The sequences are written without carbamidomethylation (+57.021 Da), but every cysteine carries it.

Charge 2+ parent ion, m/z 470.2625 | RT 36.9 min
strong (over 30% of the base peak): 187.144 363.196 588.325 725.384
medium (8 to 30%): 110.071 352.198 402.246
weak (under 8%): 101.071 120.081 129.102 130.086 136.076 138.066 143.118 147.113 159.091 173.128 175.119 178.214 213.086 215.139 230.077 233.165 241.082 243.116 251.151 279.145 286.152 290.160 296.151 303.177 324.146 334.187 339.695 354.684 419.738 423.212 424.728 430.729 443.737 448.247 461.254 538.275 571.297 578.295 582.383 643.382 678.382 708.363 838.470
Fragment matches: 175.12 = y1+ +R, 303.18 = y2+ +Q, 402.25 = y3+ +V, 588.33 = y4+ +W, 725.38 = y5+ +H, 363.20 = y5++, 838.47 = y6+ +I, 419.74 = y6++, 215.14 = b2+ +TI, 352.20 = b3+ +H, 538.28 = b4+ +W, 286.15 = y2-NH3+, 571.30 = y4-NH3+, 708.36 = y5-NH3+, 354.68 = y5-NH3++, 334.19 = b3-H2O+, 187.14 = a2+, 461.25 = prec-H2O++, 251.15 = int(IH), 296.15 = int(HW-CO), 324.15 = int(HW), 423.21 = int(HWV), 101.07 = imm(Q), 110.07 = imm(H), 159.09 = imm(W)
Proposed sequence: TIHWVQR (confident)
PTMs: none
Precursor error: +1.9 ppm
Bonds covered: 6 of 6
Cleavage: one end was not made by the enzyme

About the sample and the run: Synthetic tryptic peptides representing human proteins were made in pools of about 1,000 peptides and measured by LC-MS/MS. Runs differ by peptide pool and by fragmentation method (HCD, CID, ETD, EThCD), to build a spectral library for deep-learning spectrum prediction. Sample details: run type: standard; material: synthetic tryptic peptide pool. MS/MS on Orbitrap Fusion ETD, fragmentation by HCD. The peptides are synthetic standards.